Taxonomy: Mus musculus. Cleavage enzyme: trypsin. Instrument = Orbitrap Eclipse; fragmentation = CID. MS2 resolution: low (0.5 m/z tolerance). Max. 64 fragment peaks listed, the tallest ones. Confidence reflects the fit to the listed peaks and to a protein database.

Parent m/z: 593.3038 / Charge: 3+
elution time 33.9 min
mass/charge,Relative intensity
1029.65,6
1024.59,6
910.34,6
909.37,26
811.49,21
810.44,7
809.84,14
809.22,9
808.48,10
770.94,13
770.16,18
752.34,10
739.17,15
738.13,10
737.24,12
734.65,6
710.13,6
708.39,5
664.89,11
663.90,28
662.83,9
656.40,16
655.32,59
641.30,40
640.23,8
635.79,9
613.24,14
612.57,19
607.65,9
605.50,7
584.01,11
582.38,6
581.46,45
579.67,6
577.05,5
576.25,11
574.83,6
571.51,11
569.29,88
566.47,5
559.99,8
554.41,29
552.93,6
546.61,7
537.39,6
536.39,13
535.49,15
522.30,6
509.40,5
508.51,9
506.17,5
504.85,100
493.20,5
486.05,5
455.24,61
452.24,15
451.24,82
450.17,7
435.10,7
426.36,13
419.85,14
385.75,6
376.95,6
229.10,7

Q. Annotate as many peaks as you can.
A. 451.24 = y1 +K[TMTpro]; 554.41 = y2 +C; 641.30 = y3 +S; 770.16 = y4 +E; 385.75 = y4^2; 435.10 = y5^2 +V; 506.17 = y7^2 +AA; 419.85 = b5^2; 909.37 = b6 +A; 455.24 = b6^2; 504.85 = b7^2 +V; 569.29 = b8^2 +E; 613.24 = b9^2 +S; 752.34 = y4-H2O; 426.36 = y5-H2O^2; 655.32 = b10-H2O^2; 452.24 = y1+i; 910.34 = b6+i

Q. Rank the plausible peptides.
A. [TMTpro]-AEM[Oxidation]DAAVESCK[TMTpro]
Conf.: confident

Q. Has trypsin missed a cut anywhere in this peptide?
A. No, none.